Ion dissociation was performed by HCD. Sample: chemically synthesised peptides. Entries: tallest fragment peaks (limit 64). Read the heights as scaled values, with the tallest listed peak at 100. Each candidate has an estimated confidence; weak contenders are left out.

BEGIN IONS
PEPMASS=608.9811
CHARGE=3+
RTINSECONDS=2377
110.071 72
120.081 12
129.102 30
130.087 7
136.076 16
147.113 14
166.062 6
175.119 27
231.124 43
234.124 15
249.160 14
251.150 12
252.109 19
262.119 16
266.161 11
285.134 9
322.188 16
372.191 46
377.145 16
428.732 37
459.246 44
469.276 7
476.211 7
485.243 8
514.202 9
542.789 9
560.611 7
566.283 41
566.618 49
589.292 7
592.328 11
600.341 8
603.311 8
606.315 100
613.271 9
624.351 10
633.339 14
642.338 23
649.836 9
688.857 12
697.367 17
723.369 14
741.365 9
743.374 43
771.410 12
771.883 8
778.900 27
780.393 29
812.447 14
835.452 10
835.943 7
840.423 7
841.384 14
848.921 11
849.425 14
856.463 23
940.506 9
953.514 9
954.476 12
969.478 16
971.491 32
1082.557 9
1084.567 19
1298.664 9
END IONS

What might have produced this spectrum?
KHNFDVLDLHFHFR (0.99)

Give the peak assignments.
y1 175.119, y2 322.188, y3 459.246, y4 606.315, y5 743.374, y5^2 372.191, y6 856.463, y6^2 428.732, y7 971.491, y8 1084.567, y8^2 542.789, y9^2 592.328, y10 1298.664, y10^2 649.836, y11^2 723.369, y12^2 780.393, y13^2 848.921, y13^3 566.283, b2 266.161, b6 741.365, b8 969.478, b8^2 485.243, b9 1082.557, y4-NH3 589.292, y12-NH3^2 771.883, precursor-NH3^3 603.311, internal NF-CO 234.124, internal LH 251.150, internal HN 252.109, internal NF 262.119, internal HF 285.134, internal NFD 377.145, internal NFDV 476.211, internal HNFD 514.202, imm. H 110.071, imm. F 120.081, y13^3 iso1 566.618, y13^2 iso1 849.425